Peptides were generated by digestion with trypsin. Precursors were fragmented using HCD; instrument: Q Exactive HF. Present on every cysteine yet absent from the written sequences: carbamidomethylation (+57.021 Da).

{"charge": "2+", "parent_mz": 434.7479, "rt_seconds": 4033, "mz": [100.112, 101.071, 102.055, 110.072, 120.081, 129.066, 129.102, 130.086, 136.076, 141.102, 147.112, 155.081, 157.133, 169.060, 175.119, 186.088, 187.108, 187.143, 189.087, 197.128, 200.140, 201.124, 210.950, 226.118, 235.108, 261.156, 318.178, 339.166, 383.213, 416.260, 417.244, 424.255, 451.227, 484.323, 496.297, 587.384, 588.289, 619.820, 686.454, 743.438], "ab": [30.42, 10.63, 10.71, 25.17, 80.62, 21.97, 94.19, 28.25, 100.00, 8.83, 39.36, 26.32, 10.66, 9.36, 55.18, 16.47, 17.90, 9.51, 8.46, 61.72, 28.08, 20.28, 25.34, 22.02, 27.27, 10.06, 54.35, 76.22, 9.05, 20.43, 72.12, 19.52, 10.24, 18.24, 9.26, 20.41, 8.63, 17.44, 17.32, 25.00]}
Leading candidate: [Gln->pyro-Glu]-QINIVGNK (confidence 0.99)
Chemical formula: C38H65N11O12
Monoisotopic mass: 867.4814 Da
Mass error: -0.2 ppm
Intensity explained: 38%
Measured neutral mass: 867.481 Da
Stretches of unproven order: Q1-N3
Fragment ions: 147.112 (y1); 261.156 (y2); 318.178 (y3); 417.244 (y4); 339.166 (b3); 129.102 (y1-18); 130.086 (y1-17); 197.128 (a2); 101.071 (imm. Q)